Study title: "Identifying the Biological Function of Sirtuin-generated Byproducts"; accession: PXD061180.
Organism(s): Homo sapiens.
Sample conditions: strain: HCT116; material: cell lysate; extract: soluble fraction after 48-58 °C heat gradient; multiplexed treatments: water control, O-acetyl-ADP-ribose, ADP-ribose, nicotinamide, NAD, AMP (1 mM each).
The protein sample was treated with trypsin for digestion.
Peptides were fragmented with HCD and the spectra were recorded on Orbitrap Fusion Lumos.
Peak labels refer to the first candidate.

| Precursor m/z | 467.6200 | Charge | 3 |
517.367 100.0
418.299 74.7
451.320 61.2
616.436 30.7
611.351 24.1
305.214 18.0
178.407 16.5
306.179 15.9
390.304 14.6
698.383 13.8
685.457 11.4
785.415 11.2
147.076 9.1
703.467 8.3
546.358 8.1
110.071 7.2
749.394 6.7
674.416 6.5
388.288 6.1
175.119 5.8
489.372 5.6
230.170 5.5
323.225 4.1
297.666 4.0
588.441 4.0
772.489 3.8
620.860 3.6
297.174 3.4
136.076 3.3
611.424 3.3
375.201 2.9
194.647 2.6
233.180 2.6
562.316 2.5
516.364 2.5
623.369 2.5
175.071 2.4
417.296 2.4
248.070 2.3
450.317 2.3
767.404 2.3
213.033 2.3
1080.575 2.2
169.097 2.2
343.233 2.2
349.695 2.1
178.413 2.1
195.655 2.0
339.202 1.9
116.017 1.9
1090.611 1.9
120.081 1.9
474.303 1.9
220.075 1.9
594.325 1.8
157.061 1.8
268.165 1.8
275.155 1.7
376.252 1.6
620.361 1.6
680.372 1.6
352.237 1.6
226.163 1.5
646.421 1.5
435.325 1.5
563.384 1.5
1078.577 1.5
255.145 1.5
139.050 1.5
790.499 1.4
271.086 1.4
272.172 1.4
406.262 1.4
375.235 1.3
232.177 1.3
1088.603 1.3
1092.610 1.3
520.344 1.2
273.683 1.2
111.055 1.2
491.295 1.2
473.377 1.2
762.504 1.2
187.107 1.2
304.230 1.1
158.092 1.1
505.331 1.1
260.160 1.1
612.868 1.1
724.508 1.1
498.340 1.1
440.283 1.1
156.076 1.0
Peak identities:
451.320,y1 +K[TMTpro]
226.163,y1(2+)
611.351,y2 +C[Carbamidomethyl]
306.179,y2(2+)
698.383,y3 +S
349.695,y3(2+)
785.415,y4 +S
418.299,b1 +[TMTpro]-I
517.367,b2 +V
616.436,b3 +V
703.467,b4 +S
790.499,b5 +S
594.325,y2-NH3
297.666,y2-NH3(2+)
680.372,y3-H2O
767.404,y4-H2O
685.457,b4-H2O
772.489,b5-H2O
390.304,a1
489.372,a2
588.441,a3
762.504,a5
147.076,internal SS-CO
157.061,internal SS-H2O
169.097,internal VS-H2O
175.071,internal SS
187.107,internal VS
220.075,internal SC[Carbamidomethyl]-CO
248.070,internal SC[Carbamidomethyl]
305.214,whole tag
Possible identities:
1. [TMTpro]-IVVSSC[Carbamidomethyl]K[TMTpro]: 99%
Precursor mass error: +2.0 ppm | Share of listed intensity explained: 73% | Bond coverage: 6 of 6 | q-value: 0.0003 | From protein: Protein NEDD1 (NEDD1, Q8NHV4) | Species: Homo sapiens | Measured neutral mass: 1399.838 Da | Residues whose order the peaks leave open: none